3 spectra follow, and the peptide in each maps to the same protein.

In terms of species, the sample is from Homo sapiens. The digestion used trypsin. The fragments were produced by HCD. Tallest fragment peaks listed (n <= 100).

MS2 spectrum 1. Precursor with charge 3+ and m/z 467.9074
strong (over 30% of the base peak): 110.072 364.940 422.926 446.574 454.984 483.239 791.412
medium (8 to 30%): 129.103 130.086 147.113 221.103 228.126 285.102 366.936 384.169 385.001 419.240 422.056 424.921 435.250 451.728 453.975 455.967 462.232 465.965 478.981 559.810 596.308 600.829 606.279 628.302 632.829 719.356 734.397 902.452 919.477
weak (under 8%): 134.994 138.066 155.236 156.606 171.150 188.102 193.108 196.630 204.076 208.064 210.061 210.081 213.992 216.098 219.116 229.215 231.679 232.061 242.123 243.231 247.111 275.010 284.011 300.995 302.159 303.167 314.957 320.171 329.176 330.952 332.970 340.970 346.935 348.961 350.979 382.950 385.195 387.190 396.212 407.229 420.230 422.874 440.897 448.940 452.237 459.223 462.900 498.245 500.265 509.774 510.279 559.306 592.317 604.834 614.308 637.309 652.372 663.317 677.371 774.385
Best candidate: HM[Oxidation]VVQGGNRPYK 99%
Assignments:
- 110.07: imm(H)
- 129.10: y1-H2O
- 130.09: y1-NH3
- 147.11: y1
- 221.10: b2-CH4SO
- 242.12: b4²⁺
- 285.10: b2
- 320.17: b3-CH4SO
- 384.17: b3
- 385.20: internal GGNR
- 396.21: y7²⁺
- 407.23: y3
- 419.24: b4-CH4SO
- 446.57: precursor-CH4SO³⁺
- 451.73: y8-NH3²⁺
- 462.23: precursor-NH3³⁺
- 483.24: b4
- 498.25: b9²⁺
- 509.77: y9²⁺
- 559.31: y10²⁺
- 559.81: y10²⁺+i
- 600.83: y11-CH4SO²⁺
- 628.30: b11²⁺
- 632.83: y11²⁺
- 677.37: y5
- 734.40: y6
- 774.39: y7-NH3
- 791.41: y7
- 902.45: y8-NH3
- 919.48: y8

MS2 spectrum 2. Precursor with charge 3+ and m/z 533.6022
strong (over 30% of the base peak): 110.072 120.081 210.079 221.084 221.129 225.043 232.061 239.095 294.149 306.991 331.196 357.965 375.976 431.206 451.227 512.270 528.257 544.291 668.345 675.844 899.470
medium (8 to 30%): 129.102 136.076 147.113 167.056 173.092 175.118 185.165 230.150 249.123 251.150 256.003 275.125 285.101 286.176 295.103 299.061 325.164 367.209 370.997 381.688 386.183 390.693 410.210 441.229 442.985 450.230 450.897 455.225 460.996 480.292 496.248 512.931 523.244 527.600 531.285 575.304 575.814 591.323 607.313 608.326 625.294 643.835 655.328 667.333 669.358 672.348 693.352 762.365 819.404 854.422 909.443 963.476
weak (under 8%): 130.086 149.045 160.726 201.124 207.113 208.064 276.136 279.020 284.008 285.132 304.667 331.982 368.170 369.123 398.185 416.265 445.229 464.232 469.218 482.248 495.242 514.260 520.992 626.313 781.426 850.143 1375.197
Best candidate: TFHHLGSFQIHM[Oxidation]K 99%
Assignments:
- 110.07: imm(H)
- 120.08: imm(F)
- 129.10: y1-H2O
- 130.09: y1-NH3
- 147.11: y1
- 221.13: a2
- 230.15: y2-CH4SO
- 249.12: b2
- 276.14: y2-H2O
- 294.15: y2
- 367.21: y3-CH4SO
- 368.17: b3-H2O
- 381.69: b7-H2O²⁺
- 386.18: b3
- 390.69: b7²⁺
- 398.19: internal IHM[Oxidation]
- 410.21: y6²⁺
- 431.21: y3
- 445.23: internal HHLG
- 450.90: y11³⁺
- 451.23: y11³⁺+i
- 455.23: b8-H2O²⁺
- 464.23: b8²⁺
- 480.29: y4-CH4SO
- 482.25: y8²⁺
- 512.27: precursor-CH4SO³⁺
- 523.24: b4
- 527.60: precursor-H2O³⁺
- 528.26: b9²⁺
- 544.29: y4
- 607.31: y10²⁺
- 655.33: y5-NH3
- 667.33: y11-NH3²⁺
- 672.35: y5
- 675.84: y11²⁺
- 693.35: b6
- 762.37: b7-H2O
- 819.40: y6
- 899.47: y8-CH4SO
- 909.44: b8-H2O
- 963.48: y8

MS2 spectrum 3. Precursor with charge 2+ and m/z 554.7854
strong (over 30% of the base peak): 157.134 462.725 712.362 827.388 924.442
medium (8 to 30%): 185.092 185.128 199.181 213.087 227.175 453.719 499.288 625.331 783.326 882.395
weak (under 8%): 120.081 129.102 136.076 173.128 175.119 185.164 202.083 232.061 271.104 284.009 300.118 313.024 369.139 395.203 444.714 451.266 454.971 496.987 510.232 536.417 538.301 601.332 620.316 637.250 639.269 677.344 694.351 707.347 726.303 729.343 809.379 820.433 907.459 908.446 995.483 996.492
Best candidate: ALPDSSSYIR 99%
Assignments:
- 136.08: imm(Y)
- 157.13: a2
- 175.12: y1
- 185.09: internal PD-CO
- 185.13: b2
- 213.09: internal PD
- 300.12: internal PDS
- 451.27: y3
- 453.72: y8-H2O²⁺
- 462.73: y8²⁺
- 538.30: y4
- 625.33: y5
- 637.25: internal PDSSSY
- 694.35: y6-H2O
- 712.36: y6
- 809.38: y7-H2O
- 827.39: y7
- 924.44: y8

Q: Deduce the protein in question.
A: Zinc finger protein 563 (ZNF563, Q8TA94).

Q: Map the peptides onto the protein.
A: HMVVQGGNRPYK (187-198), ALPDSSSYIR (261-270), TFHHLGSFQIHMK (317-329).

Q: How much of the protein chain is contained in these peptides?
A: 35 of the 476 residues, or 7%.